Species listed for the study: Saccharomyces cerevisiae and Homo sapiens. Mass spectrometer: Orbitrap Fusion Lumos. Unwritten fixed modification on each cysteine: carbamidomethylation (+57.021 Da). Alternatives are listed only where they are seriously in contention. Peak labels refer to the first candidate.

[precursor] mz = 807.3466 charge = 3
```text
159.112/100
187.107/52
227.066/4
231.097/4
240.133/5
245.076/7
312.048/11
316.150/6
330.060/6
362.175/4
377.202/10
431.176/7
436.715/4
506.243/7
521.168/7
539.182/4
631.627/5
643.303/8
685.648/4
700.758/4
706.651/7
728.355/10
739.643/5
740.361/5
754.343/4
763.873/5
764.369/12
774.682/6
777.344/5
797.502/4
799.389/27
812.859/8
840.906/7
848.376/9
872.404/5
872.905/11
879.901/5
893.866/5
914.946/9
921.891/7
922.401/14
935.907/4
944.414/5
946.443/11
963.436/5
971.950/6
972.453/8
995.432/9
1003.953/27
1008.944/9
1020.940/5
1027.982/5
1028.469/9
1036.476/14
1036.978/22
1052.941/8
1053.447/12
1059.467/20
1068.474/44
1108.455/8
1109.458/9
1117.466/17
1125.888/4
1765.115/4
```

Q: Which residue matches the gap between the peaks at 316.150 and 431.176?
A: The observed gap, 115.026, agrees with the residue mass of aspartate (D), 115.027.

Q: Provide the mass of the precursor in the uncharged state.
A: 2419.018 Da, found by subtracting 1.00728 from the m/z and multiplying the difference by 3.

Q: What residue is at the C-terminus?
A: T, that is, threonine.

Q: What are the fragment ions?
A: 377.202 [y3 +KET]; 506.243 [y4 +E]; 643.303 [y5 +H]; 872.404 [y7 +TQ]; 777.344 [y12^2+]; 812.859 [y13^2+ +A]; 848.376 [y14^2+ +A]; 921.891 [y15^2+ +M(+15.99)]; 995.432 [y16^2+ +F]; 1052.941 [y17^2+ +D]; 1117.466 [y18^2+ +E]; 187.107 [b2 +SV]; 316.150 [b3 +E]; 431.176 [b4 +D]; 231.097 [y2-H2O]; 754.343 [y6-NH3]; 728.355 [y12-H3PO4^2+]; 763.873 [y13-H3PO4^2+]; 799.389 [y14-H3PO4^2+]; 872.905 [y15-H3PO4^2+]; 946.443 [y16-H3PO4^2+]; 963.436 [y16-CH4SO^2+]; 1003.953 [y17-H3PO4^2+]; 1020.940 [y17-CH4SO^2+]; 1068.474 [y18-H3PO4^2+]; 1108.455 [b10-H2O]; 159.112 [a2]; 774.682 [parent-H3PO4^3+]; 227.066 [int. ED-H2O]; 245.076 [int. ED]; 539.182 [int. EDFM(+15.99)]; 922.401 [y15^2+ 13C]; 1053.447 [y17^2+ 13C]; 1109.458 [b10-H2O 13C]

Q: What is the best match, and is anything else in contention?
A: SVEDFM(+15.99)AAMQRVS(+79.97)TQHEKET, probability 90%; alternatively SVEDFM(+15.99)AAMQRVST(+79.97)QHEKET, probability 5%
These differ only in where the modification sits.